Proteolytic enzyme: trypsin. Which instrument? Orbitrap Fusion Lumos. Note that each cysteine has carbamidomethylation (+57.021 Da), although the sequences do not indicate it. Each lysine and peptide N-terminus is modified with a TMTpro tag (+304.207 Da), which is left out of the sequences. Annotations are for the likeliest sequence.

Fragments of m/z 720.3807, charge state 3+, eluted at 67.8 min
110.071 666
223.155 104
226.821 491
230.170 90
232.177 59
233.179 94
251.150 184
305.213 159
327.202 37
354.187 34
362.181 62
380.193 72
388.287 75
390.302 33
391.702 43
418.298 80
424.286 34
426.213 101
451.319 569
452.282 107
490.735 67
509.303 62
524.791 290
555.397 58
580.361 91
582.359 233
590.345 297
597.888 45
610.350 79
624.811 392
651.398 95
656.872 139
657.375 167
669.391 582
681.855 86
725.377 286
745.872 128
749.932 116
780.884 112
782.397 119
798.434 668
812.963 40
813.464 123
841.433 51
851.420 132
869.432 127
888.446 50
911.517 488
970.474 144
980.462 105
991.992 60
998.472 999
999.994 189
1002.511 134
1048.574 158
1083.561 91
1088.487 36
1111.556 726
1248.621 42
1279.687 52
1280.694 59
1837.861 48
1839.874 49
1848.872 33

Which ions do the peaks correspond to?
451.319 → y1 +K
582.359 → y2 +M
669.391 → y3 +S
798.434 → y4 +E
911.517 → y5 +L
1048.574 → y6 +H
524.791 → y6++
452.282 → b1 +F
509.303 → b2 +G
610.350 → b3 +T
725.377 → b4 +D
782.397 → b5 +G
869.432 → b6 +S
998.472 → b7 +E
1111.556 → b8 +I
1248.621 → b9 +H
624.811 → b9++
745.872 → b11++ +LE
851.420 → b6-H2O
980.462 → b7-H2O
424.286 → a1
841.433 → a6
970.474 → a7
1083.561 → a8
223.155 → internal-IH-CO
251.150 → internal-IH
362.181 → internal-EIH-H2O
380.193 → internal-EIH
110.071 → Imm-H
305.213 → tag ion

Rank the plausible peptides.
{"FGTDGSEIHLESMK": "almost certain"}

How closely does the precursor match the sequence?
From the calculated m/z, 720.3815, an error of -1.1 ppm follows.

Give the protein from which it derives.
histidine kinase (asgA, Q6MI65), residues 322 to 335.

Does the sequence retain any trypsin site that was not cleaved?
Count: 0.

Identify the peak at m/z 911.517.
Identity of m/z 911.517: y5 - the last 5 residues (LESMK), charge 1+.